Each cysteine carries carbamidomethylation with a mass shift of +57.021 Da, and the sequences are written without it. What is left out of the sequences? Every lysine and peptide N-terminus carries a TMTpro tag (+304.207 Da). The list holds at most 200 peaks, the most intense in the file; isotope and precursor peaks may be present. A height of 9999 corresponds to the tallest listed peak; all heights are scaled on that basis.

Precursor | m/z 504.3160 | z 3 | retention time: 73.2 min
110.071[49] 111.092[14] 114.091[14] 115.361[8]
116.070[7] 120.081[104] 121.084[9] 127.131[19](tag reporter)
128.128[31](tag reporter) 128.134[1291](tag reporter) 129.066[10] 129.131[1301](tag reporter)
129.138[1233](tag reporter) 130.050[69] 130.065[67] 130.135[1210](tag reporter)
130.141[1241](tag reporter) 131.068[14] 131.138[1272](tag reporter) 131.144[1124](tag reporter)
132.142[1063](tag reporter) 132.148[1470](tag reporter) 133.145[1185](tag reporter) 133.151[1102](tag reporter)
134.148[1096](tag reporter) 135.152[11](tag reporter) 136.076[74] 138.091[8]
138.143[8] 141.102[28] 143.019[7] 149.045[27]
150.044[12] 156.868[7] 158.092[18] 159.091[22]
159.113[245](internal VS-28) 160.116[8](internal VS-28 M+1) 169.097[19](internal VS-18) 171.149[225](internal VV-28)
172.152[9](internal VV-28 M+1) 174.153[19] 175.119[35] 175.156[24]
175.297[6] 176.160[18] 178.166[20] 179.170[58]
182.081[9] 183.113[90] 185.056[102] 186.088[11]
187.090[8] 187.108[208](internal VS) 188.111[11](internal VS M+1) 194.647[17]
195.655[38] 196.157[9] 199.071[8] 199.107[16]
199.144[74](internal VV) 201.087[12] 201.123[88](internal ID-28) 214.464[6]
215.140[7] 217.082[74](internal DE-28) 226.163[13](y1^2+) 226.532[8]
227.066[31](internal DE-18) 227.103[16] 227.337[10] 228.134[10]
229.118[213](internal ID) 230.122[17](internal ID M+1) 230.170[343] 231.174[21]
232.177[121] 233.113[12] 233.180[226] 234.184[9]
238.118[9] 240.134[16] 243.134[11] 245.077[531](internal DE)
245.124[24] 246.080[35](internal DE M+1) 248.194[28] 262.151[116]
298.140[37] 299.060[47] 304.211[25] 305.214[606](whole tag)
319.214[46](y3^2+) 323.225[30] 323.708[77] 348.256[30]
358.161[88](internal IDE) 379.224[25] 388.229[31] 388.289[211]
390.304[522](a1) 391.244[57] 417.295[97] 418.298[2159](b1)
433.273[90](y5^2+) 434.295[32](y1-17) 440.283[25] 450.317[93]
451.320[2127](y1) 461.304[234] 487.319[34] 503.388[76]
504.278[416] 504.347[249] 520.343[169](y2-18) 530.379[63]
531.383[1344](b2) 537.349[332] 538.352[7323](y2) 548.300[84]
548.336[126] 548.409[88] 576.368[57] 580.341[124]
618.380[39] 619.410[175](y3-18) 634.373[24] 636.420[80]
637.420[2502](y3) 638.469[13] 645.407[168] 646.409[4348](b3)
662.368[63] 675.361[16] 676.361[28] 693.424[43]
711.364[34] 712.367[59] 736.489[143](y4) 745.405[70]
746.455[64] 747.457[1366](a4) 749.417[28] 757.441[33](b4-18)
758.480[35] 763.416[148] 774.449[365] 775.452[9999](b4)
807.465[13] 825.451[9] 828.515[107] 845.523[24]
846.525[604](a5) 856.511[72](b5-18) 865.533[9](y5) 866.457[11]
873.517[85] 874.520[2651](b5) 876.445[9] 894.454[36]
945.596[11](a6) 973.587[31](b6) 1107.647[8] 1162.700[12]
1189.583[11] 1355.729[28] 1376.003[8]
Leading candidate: IIDEVVSK
Chance of being right: 99%
Other possibilities: -
Monoisotopic mass: 1509.9263 Da; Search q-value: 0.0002; Observed mass: 1509.926 Da; Order taken from the database: none

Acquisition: Organism(s): Rattus norvegicus. Sample details: material: hippocampus; time: aged (70 weeks old at start); tmt mix: ethanol gavage and water gavage rats; fraction: 4. The peptides come from proteins digested with trypsin. Measurements were performed with Q Exactive HF as the instrument.